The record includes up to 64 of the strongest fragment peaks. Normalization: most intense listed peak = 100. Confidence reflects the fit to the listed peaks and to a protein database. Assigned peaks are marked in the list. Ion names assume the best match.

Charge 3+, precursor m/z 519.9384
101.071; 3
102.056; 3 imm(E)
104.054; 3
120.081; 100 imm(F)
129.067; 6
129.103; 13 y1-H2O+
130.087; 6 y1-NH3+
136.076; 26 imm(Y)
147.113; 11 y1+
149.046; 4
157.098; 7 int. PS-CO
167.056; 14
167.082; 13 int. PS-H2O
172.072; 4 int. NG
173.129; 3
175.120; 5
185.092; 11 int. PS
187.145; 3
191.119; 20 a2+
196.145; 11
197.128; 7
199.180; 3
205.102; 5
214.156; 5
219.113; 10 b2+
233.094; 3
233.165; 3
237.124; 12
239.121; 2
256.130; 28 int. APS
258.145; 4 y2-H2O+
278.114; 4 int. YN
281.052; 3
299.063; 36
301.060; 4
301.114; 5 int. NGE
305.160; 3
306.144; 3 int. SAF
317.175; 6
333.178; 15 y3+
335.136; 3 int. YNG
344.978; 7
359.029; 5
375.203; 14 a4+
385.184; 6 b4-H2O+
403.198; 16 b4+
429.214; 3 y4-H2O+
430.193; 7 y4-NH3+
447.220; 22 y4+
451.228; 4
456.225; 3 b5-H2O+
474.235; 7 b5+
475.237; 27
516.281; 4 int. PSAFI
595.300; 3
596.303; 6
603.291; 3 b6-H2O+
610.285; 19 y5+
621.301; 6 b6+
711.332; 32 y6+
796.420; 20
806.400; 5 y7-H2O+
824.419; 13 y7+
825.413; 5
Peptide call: FAPSAFILTYNGEK
Confidence in the match: almost certain
Runners-up: n/a
Precursor error: +3.8 ppm; Intensity explained: 67%; Backbone bonds with an ion: 10 of 13; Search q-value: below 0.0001

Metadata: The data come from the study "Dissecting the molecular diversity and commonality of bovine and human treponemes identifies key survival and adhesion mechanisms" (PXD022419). Experimental condition: material: cell pellet. Digested with trypsin. MS instrument: Q Exactive.